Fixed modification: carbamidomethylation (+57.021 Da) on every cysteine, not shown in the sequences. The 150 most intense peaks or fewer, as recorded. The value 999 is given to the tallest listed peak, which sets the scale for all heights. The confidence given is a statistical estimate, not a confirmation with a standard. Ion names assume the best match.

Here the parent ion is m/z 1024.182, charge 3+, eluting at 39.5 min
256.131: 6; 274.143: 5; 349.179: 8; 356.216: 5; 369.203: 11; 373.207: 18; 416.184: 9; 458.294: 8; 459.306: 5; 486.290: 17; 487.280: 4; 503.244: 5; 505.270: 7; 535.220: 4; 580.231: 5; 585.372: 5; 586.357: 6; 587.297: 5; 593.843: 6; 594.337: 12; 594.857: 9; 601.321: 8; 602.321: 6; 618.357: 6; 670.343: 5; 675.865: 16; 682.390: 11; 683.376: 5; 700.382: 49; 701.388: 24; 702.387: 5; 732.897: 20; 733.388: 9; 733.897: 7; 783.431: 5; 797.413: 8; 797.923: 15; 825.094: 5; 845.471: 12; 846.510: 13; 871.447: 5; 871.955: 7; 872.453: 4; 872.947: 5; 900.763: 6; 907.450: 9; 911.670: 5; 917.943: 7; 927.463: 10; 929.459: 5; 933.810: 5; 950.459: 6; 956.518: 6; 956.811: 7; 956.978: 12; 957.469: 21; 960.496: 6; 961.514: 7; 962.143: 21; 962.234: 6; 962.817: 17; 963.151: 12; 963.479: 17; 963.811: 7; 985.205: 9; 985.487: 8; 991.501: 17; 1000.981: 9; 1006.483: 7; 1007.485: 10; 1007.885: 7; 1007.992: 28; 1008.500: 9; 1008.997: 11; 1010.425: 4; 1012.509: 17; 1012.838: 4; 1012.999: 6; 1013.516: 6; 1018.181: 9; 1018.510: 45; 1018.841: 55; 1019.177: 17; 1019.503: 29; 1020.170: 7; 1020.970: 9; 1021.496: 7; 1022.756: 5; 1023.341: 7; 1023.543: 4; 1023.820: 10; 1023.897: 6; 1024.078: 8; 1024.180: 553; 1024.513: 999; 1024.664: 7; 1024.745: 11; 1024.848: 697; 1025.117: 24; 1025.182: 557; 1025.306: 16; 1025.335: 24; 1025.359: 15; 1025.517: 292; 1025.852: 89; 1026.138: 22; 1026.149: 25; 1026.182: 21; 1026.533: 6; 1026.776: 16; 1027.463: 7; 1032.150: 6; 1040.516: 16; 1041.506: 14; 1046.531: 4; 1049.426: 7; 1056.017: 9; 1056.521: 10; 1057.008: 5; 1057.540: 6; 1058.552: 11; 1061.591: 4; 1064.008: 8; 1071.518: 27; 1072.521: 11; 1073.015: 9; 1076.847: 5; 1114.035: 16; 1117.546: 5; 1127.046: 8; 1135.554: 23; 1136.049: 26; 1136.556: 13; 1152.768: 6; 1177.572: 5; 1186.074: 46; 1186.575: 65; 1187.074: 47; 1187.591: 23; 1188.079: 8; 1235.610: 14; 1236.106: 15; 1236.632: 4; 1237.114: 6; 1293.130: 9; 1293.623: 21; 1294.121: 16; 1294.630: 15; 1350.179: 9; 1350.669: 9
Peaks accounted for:
349.179 y3 +SSR
618.357 y6 +GVI
845.471 y9 +GGI
960.496 y10 +N[Deamidated]
594.337 y12^2 +KV
675.865 y13^2 +Y
732.897 y14^2 +N
797.413 y15^2 +E
956.978 y18^2 +GDF
1007.485 y19^2 +T
1071.518 y20^2 +Q
1135.554 y21^2 +Q
1186.074 y22^2 +T
1235.610 y23^2 +V
1293.130 y24^2 +D
962.143 y27^3 +SVL
274.143 b3 +VSS
373.207 b4 +V
486.290 b5 +L
601.321 b6 +D
700.382 b7 +V
1057.540 b10 +TQQ
1006.483 b18^2
1056.017 b19^2 +V
1127.046 y21-17^2
1177.572 y22-17^2
256.131 b3-18
682.390 b7-18
783.431 b8-18
1040.516 b10-17
458.294 a5
1018.181 p-18^3
1018.510 p-17^3
1024.180 p^3
602.321 b6+i
701.388 b7+i
702.387 b7+2i
1018.841 p-17^3+i
1019.177 p-17^3+2i
1019.503 p-17^3+3i
1024.513 p^3+i
1024.848 p^3+2i
1025.182 p^3+3i
1056.521 b19^2+i
1136.049 y21^2+i
1136.556 y21^2+2i
1186.575 y22^2+i
1187.074 y22^2+2i
1236.106 y23^2+i
1293.623 y24^2+i
1294.121 y24^2+2i
1294.630 y24^2+3i
Peptide: VSSVLDVTQQTGDFENYKVN[Deamidated]GGIGVISSR [0.98]
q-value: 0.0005
Order not fixed by the main ion series: V1-S2, G12-F14, G21-I23, G24-I26, S27-R29

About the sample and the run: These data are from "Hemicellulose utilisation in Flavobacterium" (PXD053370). Species sampled: Flavobacterium sp. F52. Conditions of this sample: strain: DSM2064 (UW101); material: whole cells; medium: minimal A medium with xyloglucan. Enzyme used for proteolysis: trypsin. Note that the instrument was Orbitrap Fusion.